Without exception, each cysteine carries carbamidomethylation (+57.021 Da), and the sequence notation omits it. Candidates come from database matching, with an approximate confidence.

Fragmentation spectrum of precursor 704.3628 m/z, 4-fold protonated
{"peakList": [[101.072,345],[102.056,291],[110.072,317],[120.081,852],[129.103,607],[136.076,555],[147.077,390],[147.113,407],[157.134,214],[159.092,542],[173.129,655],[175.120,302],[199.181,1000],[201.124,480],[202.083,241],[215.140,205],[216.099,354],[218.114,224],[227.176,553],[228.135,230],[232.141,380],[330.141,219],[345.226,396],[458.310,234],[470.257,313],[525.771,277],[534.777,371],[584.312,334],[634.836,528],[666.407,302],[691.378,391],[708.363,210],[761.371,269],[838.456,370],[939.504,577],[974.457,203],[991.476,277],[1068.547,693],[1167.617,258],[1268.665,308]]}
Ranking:
  LLENSSFEAINSQLTVETGDAHIIGR (high, 99%)
Mods: none | Formula: C121H196N34O43 | Theoretical neutral mass: 2813.4196 Da | Explained intensity: 76% | Bonds covered: 13 of 25 | Observed mass: 2813.422 Da
Peak annotations:
Q immonium 101.072
E immonium 102.056
H immonium 110.072
F immonium 120.081
int TV-CO 173.129
y1 175.120
a2 199.181
int TV 201.124
int NS 202.083
int LT 215.140
int SQ 216.099
b2 227.176
int IN 228.135
y2 232.141
int NSQ 330.141
y3 345.226
y4 458.310
y10-H2O^2 525.771
y10^2 534.777
y11^2 584.312
y12^2 634.836
y6 666.407
y13^2 691.378
y8 838.456
y9 939.504
b9-NH3 974.457
b9 991.476
y10 1068.547
y11 1167.617
y12 1268.665

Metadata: Taxon: Homo sapiens. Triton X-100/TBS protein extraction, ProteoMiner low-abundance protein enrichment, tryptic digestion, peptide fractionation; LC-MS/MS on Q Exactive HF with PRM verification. Conditions of this sample: material: bladder tissue; method: LC-MS/MS, Q Exactive HF. The enzyme used for digestion was trypsin. The technique used to fragment the peptides was HCD.